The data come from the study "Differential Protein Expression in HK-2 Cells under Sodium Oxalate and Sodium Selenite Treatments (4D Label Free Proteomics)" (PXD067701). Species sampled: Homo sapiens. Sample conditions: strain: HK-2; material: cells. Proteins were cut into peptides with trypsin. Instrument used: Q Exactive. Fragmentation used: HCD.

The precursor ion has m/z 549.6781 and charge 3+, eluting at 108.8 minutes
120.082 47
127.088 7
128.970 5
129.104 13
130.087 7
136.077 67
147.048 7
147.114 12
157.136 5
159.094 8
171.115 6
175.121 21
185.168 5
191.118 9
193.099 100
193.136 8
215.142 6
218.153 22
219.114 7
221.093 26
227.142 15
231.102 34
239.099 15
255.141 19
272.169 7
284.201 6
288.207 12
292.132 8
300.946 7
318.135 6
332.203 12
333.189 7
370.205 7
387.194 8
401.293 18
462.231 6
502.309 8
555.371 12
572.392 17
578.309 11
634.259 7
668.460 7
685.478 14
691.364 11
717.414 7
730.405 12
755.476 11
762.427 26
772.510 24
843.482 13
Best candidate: TPLHEIALSIK[Carbamyl]LLR [0.90]
Mods: carbamylation on K11 | Theoretical neutral mass: 1645.9879 Da | Precursor error: +14.9 ppm | Bonds covered: 8 of 13
Assigned peaks:
175.121  y1
288.207  y2
401.293  y3
572.392  y4
685.478  y5
772.510  y6
578.309  b5
762.427  b7
555.371  y4-17
668.460  y5-17
755.476  y6-17
171.115  a2
284.201  a3